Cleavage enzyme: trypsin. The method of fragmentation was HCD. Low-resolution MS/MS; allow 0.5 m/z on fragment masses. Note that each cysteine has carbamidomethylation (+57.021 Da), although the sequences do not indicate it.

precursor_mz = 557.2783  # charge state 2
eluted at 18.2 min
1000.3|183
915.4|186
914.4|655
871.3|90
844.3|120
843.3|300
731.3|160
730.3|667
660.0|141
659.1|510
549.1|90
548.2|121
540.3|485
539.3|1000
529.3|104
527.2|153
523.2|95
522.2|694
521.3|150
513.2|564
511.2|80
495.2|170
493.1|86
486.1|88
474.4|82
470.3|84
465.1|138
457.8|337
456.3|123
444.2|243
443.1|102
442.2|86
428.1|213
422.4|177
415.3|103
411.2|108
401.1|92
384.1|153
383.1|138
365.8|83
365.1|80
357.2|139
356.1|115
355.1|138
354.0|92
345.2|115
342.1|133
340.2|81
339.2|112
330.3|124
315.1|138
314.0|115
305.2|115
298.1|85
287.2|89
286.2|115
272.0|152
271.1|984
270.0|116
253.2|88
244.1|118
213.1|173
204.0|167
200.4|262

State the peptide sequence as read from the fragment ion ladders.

The precursor is at m/z 557.2783, its charge is 2+, and its neutral mass is 1112.542 Da.

Take water plus a proton (19.018) as the start and read the y series from the C-terminus:
y2 204.0: +185.0 = possibly A + N, or G + K/Q
y3 305.2: +101.2 = T
y4 465.1: +159.9 = C(+57.02)
y5 522.2: +57.1 = G
y6 659.1: +136.9 = H
y7 730.3: +71.2 = A
y8 843.3: +113.0 = L/I
y9 914.4: +71.1 = A
Gap between the last y ion and the whole peptide (MH+): 199.1 = possibly A + K/Q

b ladder from the N-terminus, baseline proton = 1.007:
b? 271.1: +270.1 = possibly N + R
b? 384.1: +113.0 = L/I

Together the steps give [199.1 Da]ALAHGCT[185.0 Da], with each open stretch written as its mass. I and L are not distinguished.

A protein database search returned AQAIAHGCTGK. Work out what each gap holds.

The gap of 199.1 is AQ, calculated 199.096.
The gap of 185.0 is GK, calculated 185.116.
Peptide mass: 1112.540 Da (calculated).

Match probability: 0.99
Ion assignments:
271.1: b3
522.2: y5
730.3: y7
914.4: y9
659.1: y6
457.8: y9++
843.3: y8
915.4: y9 isotope
204.0: y2
731.3: y7 isotope
384.1: b4
660.0: y6 isotope
465.1: y4
330.3: y6++
548.2: p-H2O++
844.3: y8 isotope
305.2: y3
523.2: y5 isotope
253.2: b3-H2O
365.8: y7++